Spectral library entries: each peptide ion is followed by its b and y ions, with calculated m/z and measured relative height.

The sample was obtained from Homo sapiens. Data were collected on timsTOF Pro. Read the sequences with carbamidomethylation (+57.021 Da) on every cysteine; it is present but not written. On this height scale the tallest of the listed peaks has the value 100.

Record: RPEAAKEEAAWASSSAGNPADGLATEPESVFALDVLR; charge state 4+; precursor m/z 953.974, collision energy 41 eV
m/z 466.782: 41 = y8(2+), m/z 491.751: 100 = b9(2+), m/z 525.278: 34 = b5, m/z 527.270: 44 = b10(2+), m/z 620.309: 71 = b11(2+),
m/z 623.346: 69 = y11(2+), m/z 655.828: 78 = b12(2+), m/z 742.860: 50 = b14(2+), m/z 833.488: 84 = y7, m/z 907.427: 63 = b18(2+),
m/z 911.458: 31 = b8, m/z 932.556: 34 = y8, m/z 991.472: 31 = b20(2+), m/z 1019.588: 20 = y9, m/z 1048.985: 44 = b21(2+),
m/z 1053.532: 53 = b10, m/z 1077.496: 38 = b22(2+), m/z 1148.631: 28 = y10, m/z 1169.557: 53 = b24(2+), m/z 1220.080: 32 = b25(2+),
m/z 1245.684: 25 = y11, m/z 1284.602: 53 = b26(2+), m/z 1546.811: 11 = y14

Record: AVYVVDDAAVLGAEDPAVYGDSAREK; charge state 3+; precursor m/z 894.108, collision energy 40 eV
m/z 334.176: 77 = b3, m/z 433.245: 44 = b4, m/z 596.801: 69 = y11(2+), m/z 654.315: 78 = y12(2+), m/z 762.367: 48 = b7,
m/z 762.374: 44 = y7, m/z 833.404: 50 = b8, m/z 839.408: 55 = y16(2+), m/z 888.942: 57 = y17(2+), m/z 904.441: 67 = b9,
m/z 924.460: 60 = y18(2+), m/z 925.437: 52 = y8, m/z 1003.509: 32 = b10, m/z 1017.492: 60 = y20(2+), m/z 1075.006: 60 = y21(2+),
m/z 1124.540: 100 = y22(2+), m/z 1174.074: 47 = y23(2+), m/z 1436.665: 33 = y13

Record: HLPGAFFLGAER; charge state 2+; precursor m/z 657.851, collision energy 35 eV
m/z 251.150: 100 = b2, m/z 545.304: 26 = y5, m/z 623.330: 23 = b6, m/z 692.373: 42 = y6, m/z 839.441: 45 = y7,
m/z 910.478: 36 = y8, m/z 940.504: 31 = b9, m/z 967.500: 35 = y9, m/z 1064.552: 52 = y10, m/z 1177.636: 14 = y11

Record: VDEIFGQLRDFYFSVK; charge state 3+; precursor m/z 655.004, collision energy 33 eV
m/z 333.213: 6 = y3, m/z 344.145: 88 = b3, m/z 480.282: 40 = y4, m/z 604.298: 47 = b5, m/z 651.846: 49 = y10(2+),
m/z 680.356: 32 = y11(2+), m/z 753.891: 78 = y12(2+), m/z 810.433: 60 = y13(2+), m/z 932.467: 100 = y15(2+), m/z 1061.542: 31 = y8,
m/z 1174.625: 34 = y9, m/z 1359.706: 23 = y11

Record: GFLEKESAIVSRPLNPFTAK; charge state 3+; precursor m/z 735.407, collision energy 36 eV
m/z 563.319: 45 = y5, m/z 704.361: 62 = b6, m/z 750.930: 53 = y14(2+), m/z 764.430: 7 = b14(2+), m/z 791.393: 100 = b7,
m/z 815.452: 70 = y15(2+), m/z 879.499: 69 = y16(2+), m/z 975.515: 56 = b9, m/z 1000.562: 38 = y18(2+), m/z 1130.632: 7 = y10

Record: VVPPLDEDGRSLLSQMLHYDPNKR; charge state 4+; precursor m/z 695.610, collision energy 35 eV
m/z 465.233: 94 = y7(2+), m/z 514.310: 73 = y4, m/z 629.337: 93 = y5, m/z 651.325: 100 = y10(2+), m/z 694.841: 64 = y11(2+),
m/z 792.400: 44 = y6, m/z 929.459: 17 = y7, m/z 1042.543: 50 = y8, m/z 1080.037: 41 = y18(2+), m/z 1137.550: 52 = y19(2+),
m/z 1242.619: 49 = y21(2+)

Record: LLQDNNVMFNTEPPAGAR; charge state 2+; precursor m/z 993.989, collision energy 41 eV
m/z 470.261: 17 = b4, m/z 471.267: 69 = y5, m/z 568.320: 100 = y6, m/z 697.363: 70 = y7, m/z 698.347: 64 = b6,
m/z 797.415: 40 = b7, m/z 798.410: 28 = y8, m/z 912.453: 17 = y9, m/z 928.456: 43 = b8, m/z 1059.522: 63 = y10,
m/z 1190.562: 42 = y11, m/z 1517.717: 30 = y14

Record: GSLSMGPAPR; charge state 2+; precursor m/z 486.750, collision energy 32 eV
m/z 272.172: 93 = y2, m/z 343.209: 92 = y3, m/z 440.262: 100 = y4, m/z 497.283: 92 = y5, m/z 533.239: 67 = b6,
m/z 628.324: 64 = y6, m/z 715.356: 92 = y7, m/z 828.440: 77 = y8